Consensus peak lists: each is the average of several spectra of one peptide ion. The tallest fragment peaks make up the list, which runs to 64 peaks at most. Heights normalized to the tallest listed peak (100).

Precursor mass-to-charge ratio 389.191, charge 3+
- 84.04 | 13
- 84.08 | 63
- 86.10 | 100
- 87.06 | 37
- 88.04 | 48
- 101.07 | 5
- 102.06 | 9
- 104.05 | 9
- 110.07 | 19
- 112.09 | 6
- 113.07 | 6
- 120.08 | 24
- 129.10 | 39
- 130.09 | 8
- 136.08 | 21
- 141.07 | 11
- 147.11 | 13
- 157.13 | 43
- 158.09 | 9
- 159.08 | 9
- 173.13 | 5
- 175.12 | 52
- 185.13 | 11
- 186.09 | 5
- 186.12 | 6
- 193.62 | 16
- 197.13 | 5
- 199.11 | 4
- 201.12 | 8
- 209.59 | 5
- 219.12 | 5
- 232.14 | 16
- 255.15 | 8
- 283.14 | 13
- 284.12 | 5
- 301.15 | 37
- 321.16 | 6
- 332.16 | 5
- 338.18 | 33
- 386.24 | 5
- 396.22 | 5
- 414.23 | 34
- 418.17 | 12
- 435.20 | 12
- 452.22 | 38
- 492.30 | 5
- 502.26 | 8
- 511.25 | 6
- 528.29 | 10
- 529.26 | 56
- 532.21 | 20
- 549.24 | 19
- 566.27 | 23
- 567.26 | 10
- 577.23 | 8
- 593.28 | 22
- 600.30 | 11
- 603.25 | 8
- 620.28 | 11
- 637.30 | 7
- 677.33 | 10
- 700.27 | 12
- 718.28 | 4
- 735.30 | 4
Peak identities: 175.12 y_1, 338.18 y_2, 452.22 y_3, 566.27 y_4, 637.30 y_5, 186.12 b_2, 301.15 b_3, 414.23 b_4, 529.26 b_5, 600.30 b_6, 158.09 y_1-NH3, 321.16 y_2-NH3, 435.20 y_3-NH3, 549.24 y_4-NH3, 620.28 y_5-NH3, 735.30 y_6-NH3, 283.14 b_3-H2O, 284.12 b_3-NH3, 396.22 b_4-H2O, 199.11 b_4-NH3^2, 511.25 b_5-H2O, 386.24 a_4, 186.09 internal-AN, 84.08 immonium K-NH3, 86.10 immonium L/I, 87.06 immonium N, 88.04 immonium D, 112.09 immonium R-NH3, 136.08 immonium Y
Plausible peptides: {"KGN(+0.98)LDANNYR": "firm"}
Formula: C48H76N16O18
Intensity explained: 62%
Bond coverage: 8 of 9
Source protein: 5-methyltetrahydropteroyltriglutamate--homocysteine methyltransferase (metE, P25665)
Protein's organism: Escherichia coli
Residues the ladder does not order: K1-G2

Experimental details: Sample source (organism): Escherichia coli. Tandem mass spectra were obtained by HCD.